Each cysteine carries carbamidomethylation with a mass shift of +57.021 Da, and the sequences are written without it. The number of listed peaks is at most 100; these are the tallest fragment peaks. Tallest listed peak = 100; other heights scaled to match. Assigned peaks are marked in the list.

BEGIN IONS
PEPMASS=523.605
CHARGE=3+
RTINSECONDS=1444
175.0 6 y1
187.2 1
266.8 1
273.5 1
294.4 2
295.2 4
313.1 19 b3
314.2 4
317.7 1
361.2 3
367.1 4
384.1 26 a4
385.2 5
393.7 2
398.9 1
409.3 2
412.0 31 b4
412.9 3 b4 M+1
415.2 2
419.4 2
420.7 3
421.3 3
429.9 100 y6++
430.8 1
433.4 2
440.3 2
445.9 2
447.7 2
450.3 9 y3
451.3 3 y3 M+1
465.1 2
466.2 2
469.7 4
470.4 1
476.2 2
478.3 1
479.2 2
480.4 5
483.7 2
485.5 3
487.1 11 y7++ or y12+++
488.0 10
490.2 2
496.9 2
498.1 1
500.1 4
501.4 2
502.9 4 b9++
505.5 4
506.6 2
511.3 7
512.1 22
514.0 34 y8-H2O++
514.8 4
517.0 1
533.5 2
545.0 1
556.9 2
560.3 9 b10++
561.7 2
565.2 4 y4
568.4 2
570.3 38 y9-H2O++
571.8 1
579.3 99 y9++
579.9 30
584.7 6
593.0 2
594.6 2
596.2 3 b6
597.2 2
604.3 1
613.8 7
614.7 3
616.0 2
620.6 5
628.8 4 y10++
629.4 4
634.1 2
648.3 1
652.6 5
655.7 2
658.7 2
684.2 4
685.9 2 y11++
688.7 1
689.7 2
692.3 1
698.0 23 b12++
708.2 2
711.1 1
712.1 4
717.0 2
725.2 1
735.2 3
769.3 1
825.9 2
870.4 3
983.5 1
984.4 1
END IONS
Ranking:
  (-17.03)-QSNVIADHRDFKR, probability 99%
PTMs: cyclisation to pyroglutamate on the N-terminus
Formula: C67H105N23O21
Calculated mass: 1567.7855 Da
Bond coverage: 8 of 12
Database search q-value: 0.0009
From protein: YLP motif-containing protein 1 (YLPM1, P49750)
Location: 1699-1711
Protein's organism: Homo sapiens

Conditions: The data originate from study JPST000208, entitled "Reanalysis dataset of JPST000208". This one is from Homo sapiens. Recorded for this sample: material: cultured cells; health: colorectal cancer; mixed cell lines: SW480 (non-metastatic) and SW620 (metastatic). enzyme=trypsin. What were the spectra measured on? LTQ Orbitrap Velos. Low-resolution MS/MS; allow 0.5 m/z on fragment masses.